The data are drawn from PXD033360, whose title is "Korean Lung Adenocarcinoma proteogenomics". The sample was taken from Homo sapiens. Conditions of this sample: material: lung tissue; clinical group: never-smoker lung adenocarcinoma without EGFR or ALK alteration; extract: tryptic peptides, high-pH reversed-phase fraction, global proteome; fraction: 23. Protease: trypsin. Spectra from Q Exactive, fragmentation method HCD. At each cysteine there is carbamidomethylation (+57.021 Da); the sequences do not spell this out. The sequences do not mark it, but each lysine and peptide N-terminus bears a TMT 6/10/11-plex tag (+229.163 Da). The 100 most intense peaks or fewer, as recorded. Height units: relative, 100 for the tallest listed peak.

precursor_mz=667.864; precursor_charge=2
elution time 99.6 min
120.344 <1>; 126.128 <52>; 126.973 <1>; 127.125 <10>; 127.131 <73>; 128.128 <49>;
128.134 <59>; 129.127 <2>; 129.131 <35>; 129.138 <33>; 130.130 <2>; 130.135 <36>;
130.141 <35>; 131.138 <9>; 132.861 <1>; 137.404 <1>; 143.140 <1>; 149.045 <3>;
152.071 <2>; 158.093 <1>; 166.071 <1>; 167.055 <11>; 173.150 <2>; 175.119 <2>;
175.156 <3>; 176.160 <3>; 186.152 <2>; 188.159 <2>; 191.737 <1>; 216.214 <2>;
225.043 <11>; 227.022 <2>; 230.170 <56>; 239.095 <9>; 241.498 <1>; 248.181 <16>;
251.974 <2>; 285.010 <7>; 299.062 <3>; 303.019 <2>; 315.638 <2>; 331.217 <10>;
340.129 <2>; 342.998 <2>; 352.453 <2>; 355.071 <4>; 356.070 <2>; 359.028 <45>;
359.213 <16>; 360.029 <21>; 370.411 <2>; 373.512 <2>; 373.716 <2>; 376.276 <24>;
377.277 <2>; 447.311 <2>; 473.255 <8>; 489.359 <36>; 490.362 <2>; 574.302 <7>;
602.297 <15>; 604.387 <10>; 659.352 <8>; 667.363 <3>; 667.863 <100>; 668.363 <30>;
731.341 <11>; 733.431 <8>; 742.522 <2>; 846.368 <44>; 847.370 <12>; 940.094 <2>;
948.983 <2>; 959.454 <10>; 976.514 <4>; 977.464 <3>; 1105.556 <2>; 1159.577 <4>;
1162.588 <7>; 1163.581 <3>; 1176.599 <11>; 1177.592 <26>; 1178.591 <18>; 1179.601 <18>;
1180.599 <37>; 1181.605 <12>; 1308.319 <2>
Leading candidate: ENEEDLK (confident, 99%)
Modifications: only the fixed ones
Share of listed intensity explained: 70%
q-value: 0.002
Protein: Dynein axonemal assembly factor 5 (DNAAF5, Q86Y56)
Residues: 319-325
Taxon: Homo sapiens
Precursor neutral mass: 1333.713 Da
Residues the ladder does not order: none
What each peak is: tag reporter at 126.13 | tag reporter at 127.13 | tag reporter at 127.13 | tag reporter at 128.13 | tag reporter at 128.13 | tag reporter at 129.13 | tag reporter at 129.13 | tag reporter at 129.14 | tag reporter at 130.13 | tag reporter at 130.14 | tag reporter at 130.14 | tag reporter at 131.14 | intact tag at 230.17 | a1 at 331.22 | b1 at 359.21 | y1 at 376.28 | y1 isotope at 377.28 | b2 at 473.26 | y2 at 489.36 | y2 isotope at 490.36 | a3 at 574.30 | b3 at 602.30 | y3 at 604.39 | precursor-NH3++ at 659.35 | precursor++ at 667.86 | precursor++ isotope at 668.36 | b4 at 731.34 | y4 at 733.43 | b5 at 846.37 | b5 isotope at 847.37 | b6 at 959.45 | y6 at 976.51